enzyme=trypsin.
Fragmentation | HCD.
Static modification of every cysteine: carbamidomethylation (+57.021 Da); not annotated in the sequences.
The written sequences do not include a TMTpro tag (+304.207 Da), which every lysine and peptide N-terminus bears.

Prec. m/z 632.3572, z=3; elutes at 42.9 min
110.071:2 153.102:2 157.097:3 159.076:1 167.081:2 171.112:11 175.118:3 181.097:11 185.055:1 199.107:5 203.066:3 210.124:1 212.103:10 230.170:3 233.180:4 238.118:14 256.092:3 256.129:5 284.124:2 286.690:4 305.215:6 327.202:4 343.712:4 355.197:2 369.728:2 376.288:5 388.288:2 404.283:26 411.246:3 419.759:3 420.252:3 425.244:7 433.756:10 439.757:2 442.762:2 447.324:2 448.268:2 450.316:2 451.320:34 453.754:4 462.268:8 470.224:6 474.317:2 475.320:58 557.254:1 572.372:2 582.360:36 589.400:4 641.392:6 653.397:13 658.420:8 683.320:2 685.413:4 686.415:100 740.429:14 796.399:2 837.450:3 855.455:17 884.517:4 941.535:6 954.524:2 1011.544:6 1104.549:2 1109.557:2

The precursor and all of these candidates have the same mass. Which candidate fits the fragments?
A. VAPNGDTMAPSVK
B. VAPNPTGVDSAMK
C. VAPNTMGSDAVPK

Which one? B, VAPNPTGVDSAMK. Matches among the b and y ions: 5 for A, 14 for B and 5 for C.

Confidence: 99%
Annotated peaks: [(451.320, "y1"), (582.360, "y2"), (653.397, "y3"), (327.202, "y3^2"), (740.429, "y4"), (855.455, "y5"), (954.524, "y6"), (1011.544, "y7"), (404.283, "b1"), (475.320, "b2"), (572.372, "b3"), (686.415, "b4"), (884.517, "b6"), (941.535, "b7"), (837.450, "y5-18"), (376.288, "a1"), (447.324, "a2"), (658.420, "a4"), (157.097, "internal-GV"), (159.076, "internal-TG"), (171.112, "internal-PT-28"), (181.097, "internal-PT-18"), (185.055, "internal-DS-18"), (199.107, "internal-PT"), (203.066, "internal-DS"), (212.103, "internal-PN"), (238.118, "internal-PTG-18"), (256.129, "internal-PTG"), (355.197, "internal-PTGV"), (470.224, "internal-PTGVD"), (557.254, "internal-PTGVDS"), (305.215, "intact tag")]